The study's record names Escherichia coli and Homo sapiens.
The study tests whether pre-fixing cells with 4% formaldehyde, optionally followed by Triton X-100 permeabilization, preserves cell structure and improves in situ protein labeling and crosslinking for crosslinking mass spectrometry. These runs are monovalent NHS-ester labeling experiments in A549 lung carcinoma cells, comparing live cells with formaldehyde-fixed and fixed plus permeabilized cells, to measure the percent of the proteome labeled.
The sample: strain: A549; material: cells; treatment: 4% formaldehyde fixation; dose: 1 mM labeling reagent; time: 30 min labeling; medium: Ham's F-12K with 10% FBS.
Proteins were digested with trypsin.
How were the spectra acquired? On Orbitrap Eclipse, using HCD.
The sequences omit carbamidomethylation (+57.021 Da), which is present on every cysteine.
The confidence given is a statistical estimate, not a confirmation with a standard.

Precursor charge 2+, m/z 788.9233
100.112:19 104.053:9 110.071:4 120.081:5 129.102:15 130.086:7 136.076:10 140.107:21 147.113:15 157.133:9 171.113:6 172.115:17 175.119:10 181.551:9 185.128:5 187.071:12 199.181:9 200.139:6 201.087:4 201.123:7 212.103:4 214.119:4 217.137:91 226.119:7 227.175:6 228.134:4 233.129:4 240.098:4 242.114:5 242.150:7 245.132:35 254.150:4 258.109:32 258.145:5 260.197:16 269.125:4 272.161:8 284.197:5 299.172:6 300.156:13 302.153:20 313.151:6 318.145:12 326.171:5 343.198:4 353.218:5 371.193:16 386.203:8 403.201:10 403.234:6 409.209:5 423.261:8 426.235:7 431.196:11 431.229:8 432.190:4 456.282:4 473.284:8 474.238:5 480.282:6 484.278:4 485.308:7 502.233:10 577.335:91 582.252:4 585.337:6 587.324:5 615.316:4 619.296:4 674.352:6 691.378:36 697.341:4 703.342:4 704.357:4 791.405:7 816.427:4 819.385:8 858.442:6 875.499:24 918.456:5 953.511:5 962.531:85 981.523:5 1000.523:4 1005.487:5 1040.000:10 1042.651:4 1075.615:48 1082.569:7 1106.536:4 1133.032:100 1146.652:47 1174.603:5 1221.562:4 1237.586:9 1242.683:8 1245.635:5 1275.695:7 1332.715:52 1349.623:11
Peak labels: y1 +K at 147.113, y2 +I at 260.197, y3 +Y at 423.261, y4 +G at 480.282, y5 +P at 577.335, y6 +N at 691.378, y7 +K[+56.0262] at 875.499, y8 +S at 962.531, y9 +L at 1075.615, y10 +A at 1146.652, y11 +E at 1275.695, y12 +G at 1332.715, b2 +ML at 245.132, b3 +G at 302.153, b4 +E at 431.196, b5 +A at 502.233, b6 +L at 615.316, y1-H2O at 129.102, y1-NH3 at 130.086, y6-NH3 at 674.352, a2 at 217.137, a4 at 403.201, a5 at 474.238, a6 at 587.324, int. AL-CO at 157.133, int. LG at 171.113, int. AL at 185.128, int. GE at 187.071, int. EA at 201.087, int. LS at 201.123, int. NP at 212.103, int. GEA-H2O at 240.098, int. SK[+56.0262]-H2O at 254.150, int. GEA at 258.109, int. NPG at 269.125, int. SK[+56.0262] at 272.161, int. K[+56.0262]N at 299.172, int. LGE at 300.156, int. PGY at 318.145, int. LGEA at 371.193, int. SK[+56.0262]N at 386.203, int. PGYI at 431.229, int. NPGY at 432.190, int. ALSK[+56.0262] at 456.282, M immonium at 104.053, Y immonium at 136.076
First choice: MLGEALSK[+56.0262]NPGYIK
Confidence: probable, 90%
Lower-ranked matches: none
Formula: C71H117N17O21S; Theoretical neutral mass: 1575.8331 Da; Precursor error: -0.6 ppm; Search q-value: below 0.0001; Protein: Prohibitin-2 (PHB2, Q99623); Taxon: Homo sapiens